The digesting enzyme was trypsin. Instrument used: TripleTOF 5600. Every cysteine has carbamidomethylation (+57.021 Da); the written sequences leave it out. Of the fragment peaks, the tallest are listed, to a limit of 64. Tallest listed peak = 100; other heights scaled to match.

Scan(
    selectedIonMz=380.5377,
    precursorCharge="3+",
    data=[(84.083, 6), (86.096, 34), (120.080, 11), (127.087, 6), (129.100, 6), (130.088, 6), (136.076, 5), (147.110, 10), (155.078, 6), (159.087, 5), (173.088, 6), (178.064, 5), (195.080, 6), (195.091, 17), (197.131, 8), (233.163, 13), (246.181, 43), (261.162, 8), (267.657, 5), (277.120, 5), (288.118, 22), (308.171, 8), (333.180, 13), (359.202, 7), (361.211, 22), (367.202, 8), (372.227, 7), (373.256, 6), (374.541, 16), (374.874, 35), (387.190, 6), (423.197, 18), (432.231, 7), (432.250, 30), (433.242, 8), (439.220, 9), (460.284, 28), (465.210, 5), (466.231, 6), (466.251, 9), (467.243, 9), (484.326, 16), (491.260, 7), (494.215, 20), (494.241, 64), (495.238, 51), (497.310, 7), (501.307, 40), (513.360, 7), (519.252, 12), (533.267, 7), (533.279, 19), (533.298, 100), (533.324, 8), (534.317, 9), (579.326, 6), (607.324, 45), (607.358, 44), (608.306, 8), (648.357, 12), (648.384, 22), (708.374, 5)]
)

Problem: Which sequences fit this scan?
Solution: GHLDALTADVK
Assignment confidence: 0.99

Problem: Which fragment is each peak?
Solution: 86.096 -> immonium L/I | 130.088 -> y1-NH3+ | 147.110 -> y1+ | 195.091 -> b2+ | 246.181 -> y2+ | 308.171 -> b3+ | 361.211 -> y3+ | 374.541 -> parent-H2O+++ | 374.874 -> parent-NH3+++ | 387.190 -> int. TADV | 423.197 -> b4+ | 432.250 -> y4+ | 494.241 -> b5+ | 533.279 -> y10-NH3++ | 533.298 -> y5+ | 579.326 -> a6+ | 607.324 -> b6+ | 708.374 -> b7+

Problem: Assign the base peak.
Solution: m/z 533.298 is assigned as y5+, that is, the last 5 residues (TADVK), charge 1+.

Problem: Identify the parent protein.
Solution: Nuclear pore complex protein Nup107 (NUP107, P57740), residues 804 to 814.